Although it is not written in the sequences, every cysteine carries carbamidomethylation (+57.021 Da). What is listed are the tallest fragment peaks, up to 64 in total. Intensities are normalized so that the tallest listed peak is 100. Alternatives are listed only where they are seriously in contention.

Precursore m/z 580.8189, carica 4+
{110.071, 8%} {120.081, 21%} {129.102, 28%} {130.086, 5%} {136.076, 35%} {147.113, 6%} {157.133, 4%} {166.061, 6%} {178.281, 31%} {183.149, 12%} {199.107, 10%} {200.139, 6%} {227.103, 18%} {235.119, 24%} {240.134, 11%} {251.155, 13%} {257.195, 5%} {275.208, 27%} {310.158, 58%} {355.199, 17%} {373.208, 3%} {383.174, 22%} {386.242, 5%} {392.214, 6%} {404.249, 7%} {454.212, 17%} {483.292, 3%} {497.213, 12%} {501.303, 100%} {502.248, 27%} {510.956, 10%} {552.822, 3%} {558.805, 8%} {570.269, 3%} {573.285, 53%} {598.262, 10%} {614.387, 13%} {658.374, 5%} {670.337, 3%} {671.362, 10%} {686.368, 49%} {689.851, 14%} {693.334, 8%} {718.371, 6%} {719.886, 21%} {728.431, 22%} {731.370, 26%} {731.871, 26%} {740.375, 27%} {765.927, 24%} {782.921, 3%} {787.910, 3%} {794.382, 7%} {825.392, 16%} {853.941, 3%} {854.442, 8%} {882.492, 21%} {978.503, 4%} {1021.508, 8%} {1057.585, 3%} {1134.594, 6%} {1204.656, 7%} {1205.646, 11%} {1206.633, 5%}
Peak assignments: 147.113 (y1 +K), 275.208 (y2 +K), 404.249 (y3 +E), 501.303 (y4 +P), 251.155 (y4²⁺), 614.387 (y5 +L), 728.431 (y6 +N), 1057.585 (y9 +DTI), 1204.656 (y10 +F), 671.362 (y11²⁺ +H), 719.886 (y12²⁺ +P), 502.248 (b2 +FK(bio)), 573.285 (b3 +A), 686.368 (b4 +L), 392.214 (b5²⁺ +P), 882.492 (b6 +V), 558.805 (b8²⁺ +PH), 689.851 (b10²⁺ +FD), 740.375 (b11²⁺ +T), 853.941 (b13²⁺ +IN), 129.102 (y1-H2O), 130.086 (y1-NH3), 257.195 (y2-H2O), 386.242 (y3-H2O), 483.292 (y4-H2O), 731.370 (b11-H2O²⁺), 787.910 (b12-H2O²⁺), 658.374 (a4), 199.107 (internal PE-CO), 227.103 (internal PE), 235.119 (internal PH), 355.199 (internal PEK), 497.213 (internal PHFD), 598.262 (internal PHFDT), 693.334 (internal PVPHFD), 110.071 (imm(H)), 120.081 (imm(F)), 731.871 (b11-H2O²⁺ iso1)
First choice: FK(bio)ALPVPHFDTINLPEKK, probability 35%
Measured neutral mass: 2319.246 Da

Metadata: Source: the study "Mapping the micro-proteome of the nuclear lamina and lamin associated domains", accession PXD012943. The sample material stems from Mus musculus. The proteins underwent trypsin digestion. Run on LTQ Orbitrap, fragmented with HCD.